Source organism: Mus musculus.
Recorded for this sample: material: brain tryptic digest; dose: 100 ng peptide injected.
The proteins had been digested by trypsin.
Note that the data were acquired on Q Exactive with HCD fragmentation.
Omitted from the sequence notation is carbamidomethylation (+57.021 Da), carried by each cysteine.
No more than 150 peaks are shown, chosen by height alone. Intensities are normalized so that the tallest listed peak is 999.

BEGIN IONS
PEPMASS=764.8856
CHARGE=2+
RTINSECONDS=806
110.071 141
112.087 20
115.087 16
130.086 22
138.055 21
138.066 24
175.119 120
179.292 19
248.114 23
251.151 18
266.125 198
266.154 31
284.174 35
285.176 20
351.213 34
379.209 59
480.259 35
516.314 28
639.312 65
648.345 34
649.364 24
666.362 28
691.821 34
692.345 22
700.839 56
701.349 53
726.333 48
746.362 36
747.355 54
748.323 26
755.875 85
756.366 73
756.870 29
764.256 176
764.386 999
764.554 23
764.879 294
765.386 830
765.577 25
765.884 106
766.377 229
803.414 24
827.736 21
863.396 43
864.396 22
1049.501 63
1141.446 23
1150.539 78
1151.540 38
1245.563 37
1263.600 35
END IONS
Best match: AGHLTSVHSPEEHK 99%
PTMs: none; Molecular formula: C65H101N21O22; Calculated mass: 1527.7430 Da; Matched intensity: 36%; Cleavages seen: 9 of 13; From protein: Neurocan core protein (Ncan, P55066); Location: 1072-1085; Observed mass: 1527.757 Da
What each peak is: 110.071 immonium H; 130.086 y1-NH3; 248.114 b3-H2O; 251.151 internal HL; 266.125 b3; 284.174 y2; 351.213 a4; 379.209 b4; 480.259 b5; 639.312 y5; 648.345 b7-H2O; 666.362 b7; 691.821 b13^2; 692.345 y12-NH3^2; 700.839 y12^2; 726.333 y6; 755.875 prec-H2O^2; 756.366 prec-NH3^2; 756.870 prec-NH3^2+i; 764.879 prec^2; 803.414 b8; 863.396 y7; 864.396 y7+i; 1049.501 y9; 1150.539 y10; 1151.540 y10+i; 1245.563 b12